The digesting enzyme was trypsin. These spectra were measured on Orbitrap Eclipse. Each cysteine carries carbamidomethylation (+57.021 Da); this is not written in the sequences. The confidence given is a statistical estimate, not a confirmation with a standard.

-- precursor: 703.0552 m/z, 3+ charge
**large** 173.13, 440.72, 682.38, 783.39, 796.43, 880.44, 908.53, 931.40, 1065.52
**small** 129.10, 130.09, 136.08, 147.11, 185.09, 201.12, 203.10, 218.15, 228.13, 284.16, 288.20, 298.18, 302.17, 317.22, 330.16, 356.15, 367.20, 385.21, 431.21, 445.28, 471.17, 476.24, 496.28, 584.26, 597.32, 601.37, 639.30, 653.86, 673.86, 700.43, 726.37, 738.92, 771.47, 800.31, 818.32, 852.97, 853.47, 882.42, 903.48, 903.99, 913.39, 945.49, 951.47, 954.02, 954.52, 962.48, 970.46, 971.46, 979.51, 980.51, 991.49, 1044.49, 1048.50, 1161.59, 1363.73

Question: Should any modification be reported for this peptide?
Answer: None to report.

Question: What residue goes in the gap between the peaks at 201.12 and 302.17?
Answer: The gap comes to 101.05. The residue that fits is threonine (T), residue mass 101.05.

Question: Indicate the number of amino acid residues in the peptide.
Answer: The peptide has 22 residues.

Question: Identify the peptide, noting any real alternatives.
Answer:
#1 SITTLDLGGNNIHAVGVGAVAK, probability 99%

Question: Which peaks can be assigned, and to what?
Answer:
* 147.11 = y1
* 218.15 = y2
* 317.22 = y3
* 445.28 = y5
* 601.37 = y7
* 700.43 = y8
* 771.47 = y9
* 908.53 = y10
* 653.86 = y14++
* 682.38 = y15++
* 738.92 = y16++
* 796.43 = y17++
* 852.97 = y18++
* 954.02 = y20++
* 201.12 = b2
* 302.17 = b3
* 129.10 = y1-H2O
* 130.09 = y1-NH3
* 673.86 = y15-NH3++
* 284.16 = b3-H2O
* 385.21 = b4-H2O
* 173.13 = a2
* 228.13 = internal LGG
* 431.21 = internal TTLD
* 853.47 = y18++ isotope
* 954.52 = y20++ isotope
Further peaks fit a co-eluting peptide: ISM[Oxidation]PEEDLLNAPGETYSVK (3+, m/z 703.67): y4 496.28, y5 597.32, y6 726.37, y7 783.39, b7 818.32, y8 880.44, b8 931.40, y9 951.47, b9 1044.49, y10 1065.52